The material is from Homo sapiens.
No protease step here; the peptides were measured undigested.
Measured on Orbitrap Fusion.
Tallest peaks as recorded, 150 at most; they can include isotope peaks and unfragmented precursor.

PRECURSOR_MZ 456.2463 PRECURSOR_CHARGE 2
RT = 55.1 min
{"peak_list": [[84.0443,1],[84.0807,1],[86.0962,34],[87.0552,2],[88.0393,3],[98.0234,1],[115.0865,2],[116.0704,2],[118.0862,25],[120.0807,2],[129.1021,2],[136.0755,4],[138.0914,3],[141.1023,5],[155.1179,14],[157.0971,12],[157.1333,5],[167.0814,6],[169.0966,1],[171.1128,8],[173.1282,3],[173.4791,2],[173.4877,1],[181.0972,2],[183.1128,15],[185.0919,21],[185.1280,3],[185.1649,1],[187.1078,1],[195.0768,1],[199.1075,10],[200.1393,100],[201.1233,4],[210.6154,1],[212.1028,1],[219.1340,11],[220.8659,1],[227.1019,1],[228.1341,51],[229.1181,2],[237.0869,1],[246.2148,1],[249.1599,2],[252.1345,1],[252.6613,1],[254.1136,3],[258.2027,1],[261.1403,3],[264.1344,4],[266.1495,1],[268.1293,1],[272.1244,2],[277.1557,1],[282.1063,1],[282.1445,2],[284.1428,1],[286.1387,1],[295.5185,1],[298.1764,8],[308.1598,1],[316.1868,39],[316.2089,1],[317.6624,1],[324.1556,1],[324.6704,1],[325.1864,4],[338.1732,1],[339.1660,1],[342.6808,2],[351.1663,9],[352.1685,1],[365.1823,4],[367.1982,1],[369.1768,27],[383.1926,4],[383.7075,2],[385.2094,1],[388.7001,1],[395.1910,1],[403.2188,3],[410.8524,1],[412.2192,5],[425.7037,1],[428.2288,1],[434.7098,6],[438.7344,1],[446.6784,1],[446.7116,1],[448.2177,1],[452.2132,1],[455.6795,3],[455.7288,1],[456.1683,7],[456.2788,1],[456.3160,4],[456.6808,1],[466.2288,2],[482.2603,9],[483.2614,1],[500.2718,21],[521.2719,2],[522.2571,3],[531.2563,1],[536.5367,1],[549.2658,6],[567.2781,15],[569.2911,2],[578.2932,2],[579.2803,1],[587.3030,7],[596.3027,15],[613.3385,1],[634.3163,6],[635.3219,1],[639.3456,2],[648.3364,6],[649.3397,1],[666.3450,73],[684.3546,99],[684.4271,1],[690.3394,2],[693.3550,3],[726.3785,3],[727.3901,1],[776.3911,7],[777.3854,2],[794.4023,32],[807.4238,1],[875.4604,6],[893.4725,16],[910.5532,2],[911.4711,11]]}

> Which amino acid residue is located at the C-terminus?
Valine (V)

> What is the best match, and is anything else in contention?
NLPSPSPTV
Reliability: 99%
Alternative assignments: -

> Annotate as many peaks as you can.
86.10 is immonium L/I | 87.06 is a1 | 118.09 is y1 | 157.10 is int(PS-CO) | 167.08 is int(PS-H2O) | 171.11 is int(PT-CO) | 181.10 is int(PT-H2O) | 185.09 is int(PS) | 199.11 is int(PT) | 200.14 is a2 | 201.12 is y2-H2O | 219.13 is y2 | 228.13 is b2 | 254.11 is int(SPS-H2O) | 264.13 is int(PSP-H2O) | 268.13 is int(SPT-H2O) | 272.12 is int(SPS) | 282.14 is int(PSP) | 286.14 is int(SPT) | 298.18 is y3-H2O | 308.16 is b3-NH3 | 316.19 is y3 | 325.19 is b3 | 369.18 is int(PSPS) | 383.19 is int(PSPT) | 385.21 is y4-H2O | 395.19 is b4-NH3 | 403.22 is y4 | 412.22 is b4 | 466.23 is int(PSPSP) | 482.26 is y5-H2O | 483.26 is y5-H2O 13C | 500.27 is y5 | 567.28 is int(PSPSPT) | 569.29 is y6-H2O | 578.29 is b6-H2O | 579.28 is b6-NH3 | 587.30 is y6 | 596.30 is b6 | 666.35 is y7-H2O | 684.35 is y7 | 693.36 is b7 | 776.39 is b8-H2O | 794.40 is b8

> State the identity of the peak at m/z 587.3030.
Ion y6 is the peak at m/z 587.3030: the last 6 residues (SPSPTV), charge 1+.

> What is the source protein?
Histone-lysine N-methyltransferase ASH1L (ASH1L, Q9NR48), residues 554 to 562.

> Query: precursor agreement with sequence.
Compared with the calculated m/z (456.2453), the error amounts to +2.2 ppm.